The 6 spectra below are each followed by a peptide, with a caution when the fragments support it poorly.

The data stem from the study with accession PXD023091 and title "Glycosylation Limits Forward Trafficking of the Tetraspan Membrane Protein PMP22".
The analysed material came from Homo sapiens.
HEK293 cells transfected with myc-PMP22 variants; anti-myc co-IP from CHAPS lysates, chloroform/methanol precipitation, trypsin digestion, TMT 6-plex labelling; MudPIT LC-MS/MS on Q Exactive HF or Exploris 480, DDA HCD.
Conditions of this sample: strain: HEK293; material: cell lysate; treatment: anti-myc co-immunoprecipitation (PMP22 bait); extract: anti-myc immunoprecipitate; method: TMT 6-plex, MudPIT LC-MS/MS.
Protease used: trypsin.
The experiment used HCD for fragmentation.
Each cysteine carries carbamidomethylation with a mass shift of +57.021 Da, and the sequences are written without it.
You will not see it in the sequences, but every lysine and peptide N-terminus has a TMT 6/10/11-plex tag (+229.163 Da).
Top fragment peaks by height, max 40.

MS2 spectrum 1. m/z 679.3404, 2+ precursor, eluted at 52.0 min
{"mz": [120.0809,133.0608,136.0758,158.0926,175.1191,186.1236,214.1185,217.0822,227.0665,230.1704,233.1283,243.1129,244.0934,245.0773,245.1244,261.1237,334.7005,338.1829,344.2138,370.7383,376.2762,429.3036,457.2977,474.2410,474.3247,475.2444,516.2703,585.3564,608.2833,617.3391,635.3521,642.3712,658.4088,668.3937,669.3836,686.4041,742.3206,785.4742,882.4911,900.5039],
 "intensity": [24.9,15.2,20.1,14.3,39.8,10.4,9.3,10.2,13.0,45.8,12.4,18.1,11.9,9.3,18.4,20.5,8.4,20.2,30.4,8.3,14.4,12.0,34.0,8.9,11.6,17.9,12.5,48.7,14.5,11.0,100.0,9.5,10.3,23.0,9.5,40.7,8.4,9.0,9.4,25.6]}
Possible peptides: unassigned
Precursor neutral mass: 1356.666 Da

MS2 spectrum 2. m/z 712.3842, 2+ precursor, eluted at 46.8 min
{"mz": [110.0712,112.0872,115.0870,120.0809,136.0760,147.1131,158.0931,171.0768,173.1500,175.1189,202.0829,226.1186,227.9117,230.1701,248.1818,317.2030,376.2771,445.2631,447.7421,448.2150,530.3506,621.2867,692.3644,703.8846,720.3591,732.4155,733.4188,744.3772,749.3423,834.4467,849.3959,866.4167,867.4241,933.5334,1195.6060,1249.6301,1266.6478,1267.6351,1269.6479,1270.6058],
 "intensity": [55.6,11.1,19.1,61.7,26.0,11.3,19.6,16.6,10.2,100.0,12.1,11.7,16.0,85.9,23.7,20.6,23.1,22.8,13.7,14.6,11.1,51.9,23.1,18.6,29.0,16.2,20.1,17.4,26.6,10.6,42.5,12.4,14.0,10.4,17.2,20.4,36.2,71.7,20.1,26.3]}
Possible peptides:
  SQISSLSSTER - toss-up, 60%
Precursor neutral mass: 1422.754 Da
Peak annotations: 175.12 y1, 230.17 intact tag, 849.40 y8-NH3, 692.36 y6, 445.26 b2, 317.20 b1, 1249.63 b10, 158.09 y1-NH3, 732.42 b5, 866.42 y8, 112.09 R-NH3 immonium, 530.35 a3

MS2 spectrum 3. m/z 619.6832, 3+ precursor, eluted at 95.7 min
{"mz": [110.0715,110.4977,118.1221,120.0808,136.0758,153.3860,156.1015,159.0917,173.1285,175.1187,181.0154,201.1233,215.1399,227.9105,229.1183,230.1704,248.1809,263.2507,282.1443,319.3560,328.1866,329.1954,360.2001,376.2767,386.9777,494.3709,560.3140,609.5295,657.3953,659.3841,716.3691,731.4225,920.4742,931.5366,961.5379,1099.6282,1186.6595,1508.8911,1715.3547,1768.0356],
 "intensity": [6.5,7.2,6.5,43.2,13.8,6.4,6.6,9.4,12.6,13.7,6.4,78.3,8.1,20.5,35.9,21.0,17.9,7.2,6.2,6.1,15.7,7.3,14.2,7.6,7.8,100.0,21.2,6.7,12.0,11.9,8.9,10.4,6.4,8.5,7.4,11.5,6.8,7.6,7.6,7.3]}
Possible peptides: no peptide assigned
Precursor neutral mass: 1856.028 Da

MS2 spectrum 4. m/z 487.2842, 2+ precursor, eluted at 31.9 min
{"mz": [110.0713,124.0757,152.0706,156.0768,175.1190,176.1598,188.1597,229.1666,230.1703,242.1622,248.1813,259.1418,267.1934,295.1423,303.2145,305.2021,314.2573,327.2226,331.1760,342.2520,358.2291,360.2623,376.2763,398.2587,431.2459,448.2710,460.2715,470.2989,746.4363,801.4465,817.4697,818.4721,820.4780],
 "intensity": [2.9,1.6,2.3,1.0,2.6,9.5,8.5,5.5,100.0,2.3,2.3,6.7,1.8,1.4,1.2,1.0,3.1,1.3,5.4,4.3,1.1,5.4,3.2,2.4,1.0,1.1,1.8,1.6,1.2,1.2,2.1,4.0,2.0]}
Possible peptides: none found
Precursor neutral mass: 972.554 Da

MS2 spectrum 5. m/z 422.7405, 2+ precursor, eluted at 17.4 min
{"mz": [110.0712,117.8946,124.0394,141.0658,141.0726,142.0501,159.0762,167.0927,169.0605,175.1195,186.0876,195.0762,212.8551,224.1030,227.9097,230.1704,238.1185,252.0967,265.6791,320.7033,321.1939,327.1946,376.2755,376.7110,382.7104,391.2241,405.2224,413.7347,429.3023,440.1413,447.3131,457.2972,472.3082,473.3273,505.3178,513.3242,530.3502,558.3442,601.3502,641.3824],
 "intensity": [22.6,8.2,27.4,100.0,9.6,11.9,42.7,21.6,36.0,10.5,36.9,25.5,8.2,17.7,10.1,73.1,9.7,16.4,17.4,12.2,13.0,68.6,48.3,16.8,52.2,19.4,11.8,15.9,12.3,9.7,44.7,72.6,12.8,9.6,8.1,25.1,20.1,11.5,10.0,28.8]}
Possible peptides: no reliable match
Precursor neutral mass: 843.466 Da

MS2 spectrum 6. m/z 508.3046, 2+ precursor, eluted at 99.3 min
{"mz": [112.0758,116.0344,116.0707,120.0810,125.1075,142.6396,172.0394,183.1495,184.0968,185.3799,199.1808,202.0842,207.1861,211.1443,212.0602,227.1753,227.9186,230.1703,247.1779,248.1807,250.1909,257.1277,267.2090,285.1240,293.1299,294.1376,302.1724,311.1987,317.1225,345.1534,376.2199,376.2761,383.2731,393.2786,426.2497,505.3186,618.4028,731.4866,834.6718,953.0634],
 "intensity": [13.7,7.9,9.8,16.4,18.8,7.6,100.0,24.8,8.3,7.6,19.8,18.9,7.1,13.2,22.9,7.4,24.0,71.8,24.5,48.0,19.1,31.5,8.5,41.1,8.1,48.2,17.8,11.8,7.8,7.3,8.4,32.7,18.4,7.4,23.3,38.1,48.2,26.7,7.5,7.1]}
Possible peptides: unidentified
Precursor neutral mass: 1014.595 Da